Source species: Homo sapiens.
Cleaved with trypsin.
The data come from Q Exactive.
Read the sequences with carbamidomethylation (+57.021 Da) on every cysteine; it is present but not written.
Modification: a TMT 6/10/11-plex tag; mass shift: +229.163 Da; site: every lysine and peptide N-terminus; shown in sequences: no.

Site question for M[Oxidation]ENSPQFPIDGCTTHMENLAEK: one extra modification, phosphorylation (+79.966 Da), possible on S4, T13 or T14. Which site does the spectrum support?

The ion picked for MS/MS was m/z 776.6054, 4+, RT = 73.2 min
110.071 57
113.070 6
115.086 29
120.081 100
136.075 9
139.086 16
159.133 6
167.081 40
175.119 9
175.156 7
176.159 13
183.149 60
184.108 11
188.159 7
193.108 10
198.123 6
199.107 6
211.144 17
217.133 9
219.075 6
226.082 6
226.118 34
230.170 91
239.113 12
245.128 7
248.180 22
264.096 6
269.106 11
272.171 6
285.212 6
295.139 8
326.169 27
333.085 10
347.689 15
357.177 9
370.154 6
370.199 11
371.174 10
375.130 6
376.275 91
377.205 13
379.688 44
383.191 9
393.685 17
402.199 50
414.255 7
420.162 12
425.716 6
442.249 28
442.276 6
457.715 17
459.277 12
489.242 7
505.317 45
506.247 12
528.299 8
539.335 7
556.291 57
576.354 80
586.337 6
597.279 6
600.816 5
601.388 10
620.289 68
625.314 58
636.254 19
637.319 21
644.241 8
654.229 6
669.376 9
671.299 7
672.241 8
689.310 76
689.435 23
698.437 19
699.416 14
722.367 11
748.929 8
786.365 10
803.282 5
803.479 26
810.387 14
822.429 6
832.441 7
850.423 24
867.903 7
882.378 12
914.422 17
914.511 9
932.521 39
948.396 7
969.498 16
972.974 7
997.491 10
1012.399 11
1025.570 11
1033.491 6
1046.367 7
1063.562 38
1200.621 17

The modification is on S4: M[Oxidation]ENS[Phospho]PQFPIDGCTTHMENLAEK. The assignment to S4 agrees with y_12++ at 810.387, y_13++ at 867.903 and y_15++ at 972.974, while the assignment to T13 does not. A fit to y_12++ at 810.387, y_13++ at 867.903 and y_15++ at 972.974 is obtained with S4 and not with T14.

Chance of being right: 0.99
Marked peaks: {"y_1": 376.275, "y_2": 505.317, "y_3": 576.354, "y_4": 689.435, "y_5": 803.479, "y_6": 932.521, "y_7": 1063.562, "y_8": 1200.621, "y_8++": 600.816, "y_12++": 810.387, "y_13++": 867.903, "y_15++": 972.974, "b_1": 377.205, "b_2": 506.247, "b_3": 620.289, "b_6": 1012.399, "y_6-H2O": 914.511, "b_2-CH4SO": 442.249, "b_3-CH4SO": 556.291, "b_4-H3PO4": 689.310, "b_5-H3PO4": 786.365, "b_6-H3PO4": 914.422, "b_6-CH4SO": 948.396, "internal PID": 326.169, "internal DGC": 333.085, "internal ENL": 357.177, "internal THM": 370.154, "internal MEN": 375.130, "internal PIDG": 383.191, "immonium H": 110.071, "immonium F": 120.081, "cleaved tag": 230.170}